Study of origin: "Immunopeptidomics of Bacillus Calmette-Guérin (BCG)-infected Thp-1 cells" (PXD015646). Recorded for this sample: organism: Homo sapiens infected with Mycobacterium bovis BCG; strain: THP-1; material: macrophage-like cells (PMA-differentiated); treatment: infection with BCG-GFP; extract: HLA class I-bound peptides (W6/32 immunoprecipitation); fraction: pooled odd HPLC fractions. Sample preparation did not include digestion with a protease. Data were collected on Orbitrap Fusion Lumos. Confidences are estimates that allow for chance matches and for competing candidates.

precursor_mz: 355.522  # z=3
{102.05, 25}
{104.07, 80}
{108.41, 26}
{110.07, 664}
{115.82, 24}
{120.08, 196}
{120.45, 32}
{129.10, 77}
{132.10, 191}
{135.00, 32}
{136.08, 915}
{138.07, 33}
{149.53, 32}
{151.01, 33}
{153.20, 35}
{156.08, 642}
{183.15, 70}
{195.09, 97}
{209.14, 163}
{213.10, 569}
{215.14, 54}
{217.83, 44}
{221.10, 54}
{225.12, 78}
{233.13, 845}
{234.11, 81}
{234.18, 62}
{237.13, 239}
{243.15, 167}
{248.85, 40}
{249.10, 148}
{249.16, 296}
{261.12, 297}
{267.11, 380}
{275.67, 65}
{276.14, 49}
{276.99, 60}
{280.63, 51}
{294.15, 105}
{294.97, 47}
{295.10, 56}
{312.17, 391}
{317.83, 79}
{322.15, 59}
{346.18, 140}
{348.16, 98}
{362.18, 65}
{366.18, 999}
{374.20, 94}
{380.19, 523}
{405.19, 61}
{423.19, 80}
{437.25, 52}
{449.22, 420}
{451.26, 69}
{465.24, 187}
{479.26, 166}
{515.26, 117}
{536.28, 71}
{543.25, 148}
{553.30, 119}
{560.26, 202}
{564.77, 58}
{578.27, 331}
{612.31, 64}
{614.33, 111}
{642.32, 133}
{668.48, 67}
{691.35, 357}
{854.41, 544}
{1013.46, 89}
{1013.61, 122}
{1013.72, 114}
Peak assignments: 102.05 -> E immonium, 110.07 -> H immonium, 136.08 -> Y immonium, 138.07 -> y1-H2O, 156.08 -> y1, 183.15 -> a2, 195.09 -> y2-H2O, 209.14 -> int HV-CO, 213.10 -> y2, 225.12 -> y4²⁺, 233.13 -> int PY-CO, 237.13 -> int HV, 249.10 -> int EH-H2O, 261.12 -> int PY, 267.11 -> int EH, 280.63 -> y5-H2O²⁺, 294.15 -> y3-H2O, 312.17 -> y3, 317.83 -> y8³⁺, 346.18 -> y6²⁺, 348.16 -> int EHV-H2O, 362.18 -> int LEH-H2O, 366.18 -> int EHV, 374.20 -> b3, 380.19 -> int LEH, 423.19 -> int EHVG, 449.22 -> y4, 479.26 -> int LEHV, 543.25 -> int YLEH, 560.26 -> y5-H2O, 578.27 -> y5, 691.35 -> y6, 854.41 -> y7
Matches: {"LPYLEHVGH": "confident"}
Mods: none; Chemical formula: C50H73N13O13; Calculated mass: 1063.5451 Da; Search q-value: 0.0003; Source protein: Endoplasmic reticulum membrane sensor NFE2L1 (NFE2L1, Q14494); Protein positions: 565-573; Stretches of unproven order: none